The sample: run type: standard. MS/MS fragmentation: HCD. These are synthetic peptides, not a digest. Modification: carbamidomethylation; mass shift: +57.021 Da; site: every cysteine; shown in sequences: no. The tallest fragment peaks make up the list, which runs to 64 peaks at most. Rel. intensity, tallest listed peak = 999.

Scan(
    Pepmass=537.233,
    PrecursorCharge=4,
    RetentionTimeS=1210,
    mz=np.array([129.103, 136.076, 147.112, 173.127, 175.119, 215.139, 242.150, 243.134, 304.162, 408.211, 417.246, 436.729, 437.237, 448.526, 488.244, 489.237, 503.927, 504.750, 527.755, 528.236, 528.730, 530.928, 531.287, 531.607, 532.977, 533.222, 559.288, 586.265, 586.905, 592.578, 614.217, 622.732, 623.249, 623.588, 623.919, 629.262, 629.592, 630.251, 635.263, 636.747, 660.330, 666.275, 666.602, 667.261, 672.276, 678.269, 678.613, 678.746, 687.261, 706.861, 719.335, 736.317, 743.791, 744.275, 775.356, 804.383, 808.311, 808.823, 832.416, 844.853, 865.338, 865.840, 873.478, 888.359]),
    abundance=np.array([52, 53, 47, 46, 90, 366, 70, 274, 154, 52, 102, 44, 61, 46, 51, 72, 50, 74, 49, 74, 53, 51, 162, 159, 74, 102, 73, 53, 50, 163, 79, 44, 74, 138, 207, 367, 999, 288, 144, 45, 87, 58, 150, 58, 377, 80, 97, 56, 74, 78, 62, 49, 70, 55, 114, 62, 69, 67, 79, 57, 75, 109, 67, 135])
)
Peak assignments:
m/z 175.119: y1 +R
m/z 304.162: y2 +E
m/z 417.246: y3 +I
m/z 531.287: y4 +N
m/z 660.330: y5 +E
m/z 775.356: y6 +D
m/z 586.265: y9 2+ +HCV
m/z 736.317: y11 2+ +YH
m/z 844.853: y13 2+ +GC
m/z 888.359: y14 2+ +S
m/z 592.578: y14 3+
m/z 635.263: y15 3+ +Q
m/z 678.269: y16 3+ +E
m/z 243.134: b2 +LE
m/z 636.747: b10 2+
m/z 743.791: b12 2+ +VD
m/z 808.311: b13 2+ +E
m/z 865.338: b14 2+ +N
m/z 215.139: a2
m/z 532.977: precursor-NH3 4+
m/z 136.076: immonium Y
m/z 865.840: b14 2+ isotope
Interpretation: LEQSGCYHHCVDENIER (prob. 99%)
Mods: only the fixed ones
Calculated mass: 2144.9004 Da
Stretches of unproven order: G5-C6, Y7-H8, H9-C10